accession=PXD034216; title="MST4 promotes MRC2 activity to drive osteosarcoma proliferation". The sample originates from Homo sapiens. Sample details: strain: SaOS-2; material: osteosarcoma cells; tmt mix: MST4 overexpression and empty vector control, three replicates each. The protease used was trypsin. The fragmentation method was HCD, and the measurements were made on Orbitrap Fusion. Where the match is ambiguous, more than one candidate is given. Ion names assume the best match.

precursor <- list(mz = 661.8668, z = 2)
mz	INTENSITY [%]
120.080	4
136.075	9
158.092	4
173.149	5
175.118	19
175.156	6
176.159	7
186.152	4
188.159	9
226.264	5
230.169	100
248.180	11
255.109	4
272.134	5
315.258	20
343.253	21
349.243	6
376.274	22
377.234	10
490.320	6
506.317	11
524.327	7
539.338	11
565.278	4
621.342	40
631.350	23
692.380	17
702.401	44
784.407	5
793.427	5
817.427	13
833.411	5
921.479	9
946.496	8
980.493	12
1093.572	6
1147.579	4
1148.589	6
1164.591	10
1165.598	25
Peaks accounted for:
175.12,y1 +R
631.35,y5
833.41,y7 +SD
946.50,y8 +L
377.23,b1 +[+229.1629]-F
490.32,b2 +L
692.38,b4 +SD
793.43,b5 +T
921.48,b6 +Q
158.09,y1-NH3
272.13,y2-NH3
349.24,a1
120.08,imm(F)
230.17,tag ion
Top candidate: [+229.1629]-FLSDTQLNR
Confidence in the match: secure
Precursor mass error: -0.2 ppm
Share of listed intensity explained: 41%
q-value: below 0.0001
Taxon: Homo sapiens